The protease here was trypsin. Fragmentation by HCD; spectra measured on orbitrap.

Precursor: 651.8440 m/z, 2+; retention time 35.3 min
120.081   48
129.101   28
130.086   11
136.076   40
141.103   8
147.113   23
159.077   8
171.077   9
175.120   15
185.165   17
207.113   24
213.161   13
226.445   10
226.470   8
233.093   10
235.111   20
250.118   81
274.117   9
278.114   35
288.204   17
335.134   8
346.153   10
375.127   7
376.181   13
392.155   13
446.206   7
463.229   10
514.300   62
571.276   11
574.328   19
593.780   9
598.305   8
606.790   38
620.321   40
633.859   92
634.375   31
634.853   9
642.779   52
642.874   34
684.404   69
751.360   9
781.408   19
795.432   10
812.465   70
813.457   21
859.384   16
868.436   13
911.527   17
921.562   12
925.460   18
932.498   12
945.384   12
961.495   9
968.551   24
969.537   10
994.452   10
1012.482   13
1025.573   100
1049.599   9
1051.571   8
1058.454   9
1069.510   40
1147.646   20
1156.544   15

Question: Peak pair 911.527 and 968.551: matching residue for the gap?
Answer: Taking the difference yields 57.024, in agreement with glycine (G), residue mass 57.021.

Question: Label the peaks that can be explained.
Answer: y10 at 1025.57, a2 at 250.12, y7 at 812.47, y6 at 684.40, y4 at 514.30, immonium Y at 136.08, b2 at 278.11, y9 at 968.55, y2 at 288.20, y8 at 911.53, y1 at 175.12, b9-H2O at 868.44, b4 at 392.16, y7-NH3 at 795.43, b3 at 335.13, b4-NH3 at 375.13

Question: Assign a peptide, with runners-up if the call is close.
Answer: NYGGVQGLPELR
Confidence: 99%
Alternative assignments: none in contention

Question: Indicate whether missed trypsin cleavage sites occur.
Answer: Zero missed sites.

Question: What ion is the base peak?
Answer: The signal at m/z 1025.573 corresponds to y10, namely the last 10 residues (GGVQGLPELR), charge 1+.